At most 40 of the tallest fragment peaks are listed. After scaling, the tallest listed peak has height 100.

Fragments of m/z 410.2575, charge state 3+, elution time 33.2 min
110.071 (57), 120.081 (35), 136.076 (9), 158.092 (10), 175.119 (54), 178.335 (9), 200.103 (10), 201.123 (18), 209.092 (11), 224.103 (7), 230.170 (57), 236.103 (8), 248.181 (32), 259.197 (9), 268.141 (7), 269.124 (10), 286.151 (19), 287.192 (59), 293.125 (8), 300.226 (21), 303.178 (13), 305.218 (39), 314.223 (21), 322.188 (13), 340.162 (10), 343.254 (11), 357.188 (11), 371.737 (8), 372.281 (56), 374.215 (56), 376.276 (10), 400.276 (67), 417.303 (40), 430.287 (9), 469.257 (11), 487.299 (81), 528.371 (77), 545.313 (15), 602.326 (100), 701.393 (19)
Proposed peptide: GLK[TMT6plex]VDLAQR - 99%
Modified residues: a TMT 6/10/11-plex tag on K3
Monoisotopic mass: 1227.7502 Da
Mass error: +0.4 ppm
Share of listed intensity explained: 51%
Backbone bonds with an ion: 6 of 8
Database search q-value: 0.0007
Protein: Heterogeneous nuclear ribonucleoprotein U-like protein 2 (HNRNPUL2, Q1KMD3)
Species: Homo sapiens
Neutral mass: 1227.751 Da
Assigned peaks:
110.071 57 ?
120.081 35 ?
136.076 9 ?
158.092 10 y1-NH3
175.119 54 y1
178.335 9 ?
200.103 10 int. AQ
201.123 18 ?
209.092 11 ?
224.103 7 ?
230.170 57 tag ion
236.103 8 ?
248.181 32 ?
259.197 9 ?
268.141 7 ?
269.124 10 ?
286.151 19 y2-NH3
287.192 59 ?
293.125 8 ?
300.226 21 ?
303.178 13 y2
305.218 39 b4-H2O^2
314.223 21 b4^2
322.188 13 ?
340.162 10 ?
343.254 11 ?
357.188 11 y3-NH3
371.737 8 b5^2
372.281 56 ?
374.215 56 y3
376.276 10 ?
400.276 67 ?
417.303 40 ?
430.287 9 ?
469.257 11 ?
487.299 81 y4
528.371 77 b3
545.313 15 ?
602.326 100 y5
701.393 19 y6

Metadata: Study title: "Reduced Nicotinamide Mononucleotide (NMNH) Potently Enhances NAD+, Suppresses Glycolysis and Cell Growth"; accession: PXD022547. Species of origin: Homo sapiens. Experimental condition: material: cultured cells. The protease used was trypsin. The instrument in this experiment was Orbitrap Fusion Lumos; ions were fragmented by HCD.